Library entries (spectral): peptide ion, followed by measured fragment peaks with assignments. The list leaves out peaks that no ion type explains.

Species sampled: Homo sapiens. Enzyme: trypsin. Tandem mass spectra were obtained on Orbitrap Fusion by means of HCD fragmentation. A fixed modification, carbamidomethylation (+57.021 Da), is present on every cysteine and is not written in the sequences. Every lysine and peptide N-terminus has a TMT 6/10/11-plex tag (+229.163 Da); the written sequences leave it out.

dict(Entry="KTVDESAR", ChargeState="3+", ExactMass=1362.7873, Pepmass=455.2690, mz_array=[158.092, 175.118, 230.169, 333.188, 344.740, 394.278, 451.785, 462.230, 516.311, 550.819, 559.825, 595.344, 777.373], intensity_array=[0.30, 0.66, 1.00, 0.17, 0.18, 0.15, 0.53, 0.46, 0.43, 0.11, 0.37, 0.14, 0.14], ion=["y1-17", "y1", "tag ion", "y3", "b2(2+)", "b3(2+)", "b4(2+)", "y4", "b5(2+)", "b6-18(2+)", "b6(2+)", "b7(2+)", "y7"])
Estimated confidence: 0.99

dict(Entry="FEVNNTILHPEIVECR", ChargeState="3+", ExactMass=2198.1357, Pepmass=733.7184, mz_array=[120.081, 158.092, 175.119, 199.107, 223.155, 227.102, 230.170, 235.119, 251.150, 318.123, 335.148, 340.186, 439.251, 506.279, 563.258, 605.348, 676.343, 719.391, 833.435, 885.404, 902.438, 906.484, 916.469, 934.482, 1029.555, 1030.558, 1039.498, 1047.567, 1152.578, 1160.648], intensity_array=[0.06, 0.05, 0.13, 0.10, 0.06, 0.24, 0.31, 0.06, 0.05, 0.07, 0.24, 0.15, 0.06, 0.25, 0.07, 0.21, 0.16, 0.31, 0.26, 0.06, 1.00, 0.11, 0.14, 0.44, 0.06, 0.07, 0.18, 0.25, 0.13, 0.14], ion=["immonium F", "y1-17", "y1", "PE-28 internal", "LH-28 internal", "PE internal", "tag ion", "HP internal", "LH internal", "y2-17", "y2", "PEI internal", "PEIV internal", "b2", "y4", "b3", "y5", "b4", "b5", "y7-17", "y7", "a6", "b6-18", "b6", "b7-18", "b7-18 M+1", "y8", "b7", "y9", "b8"])
Estimated confidence: 0.99

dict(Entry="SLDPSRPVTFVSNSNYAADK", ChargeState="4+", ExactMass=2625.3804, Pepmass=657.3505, mz_array=[120.080, 136.075, 202.081, 207.112, 230.170, 235.109, 317.202, 376.274, 491.301, 544.311, 545.312, 562.337, 582.833, 591.837, 633.375, 665.369, 714.904, 749.414, 758.422, 796.437, 806.429, 815.444, 849.953, 850.456, 858.959, 868.476, 907.473, 915.980], intensity_array=[0.17, 1.00, 0.15, 0.05, 0.50, 0.04, 0.04, 0.62, 0.46, 0.05, 0.65, 0.73, 0.06, 0.12, 0.47, 0.42, 0.34, 0.13, 0.21, 0.10, 0.09, 0.20, 0.09, 0.11, 0.14, 0.05, 0.09, 0.23], ion=["immonium F", "immonium Y", "SN internal", "YA-28 internal", "tag ion", "YA internal", "b1", "y1", "y2", "PVTFV internal", "b3", "y3", "b9-18(2+)", "b9(2+)", "y4", "b10(2+)", "b11(2+)", "b12-18(2+)", "b12(2+)", "y5", "b13-18(2+)", "b13(2+)", "b14-18(2+)", "b14-18(2+) M+1", "b14(2+)", "b6-17", "b15-17(2+)", "b15(2+)"])
Estimated confidence: 0.99